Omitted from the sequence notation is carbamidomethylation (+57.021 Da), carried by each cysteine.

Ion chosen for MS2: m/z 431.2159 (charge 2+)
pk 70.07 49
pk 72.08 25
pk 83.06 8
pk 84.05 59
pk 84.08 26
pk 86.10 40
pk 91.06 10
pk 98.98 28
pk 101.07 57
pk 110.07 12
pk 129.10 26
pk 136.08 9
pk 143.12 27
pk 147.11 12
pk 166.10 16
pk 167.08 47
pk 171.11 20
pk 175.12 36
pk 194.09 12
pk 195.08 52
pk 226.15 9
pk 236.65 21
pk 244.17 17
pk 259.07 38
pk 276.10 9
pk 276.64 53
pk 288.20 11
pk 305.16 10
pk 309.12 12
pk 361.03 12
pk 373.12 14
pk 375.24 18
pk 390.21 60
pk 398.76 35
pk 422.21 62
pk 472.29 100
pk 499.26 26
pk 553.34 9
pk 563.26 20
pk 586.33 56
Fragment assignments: 70.07 -> immonium P, 84.05 -> immonium Q-NH3, 86.10 -> immonium L/I, 101.07 -> a1, 175.12 -> y1, 236.65 -> y4 2+, 259.07 -> b2-NH3, 276.10 -> b2, 288.20 -> y2, 373.12 -> b3-NH3, 375.24 -> y3, 422.21 -> precursor-H2O 2+, 472.29 -> y4, 586.33 -> y5
Proposed peptide: QM[Oxidation]NPSIR - very high
Modifications: oxidation on M2; Formula: C34H60N12O12S; Monoisotopic mass: 860.4174 Da; Error: -0.2 ppm; Bond coverage: 5 of 6; Organism: Sparus aurata; Precursor neutral mass: 860.417 Da

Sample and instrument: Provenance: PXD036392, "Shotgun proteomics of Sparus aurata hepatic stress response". Organism: Sparus aurata. Recorded for this sample: material: liver; trial: net handling; time: 45 days. Proteolysis was carried out with trypsin. Analysis was carried out on Q Exactive.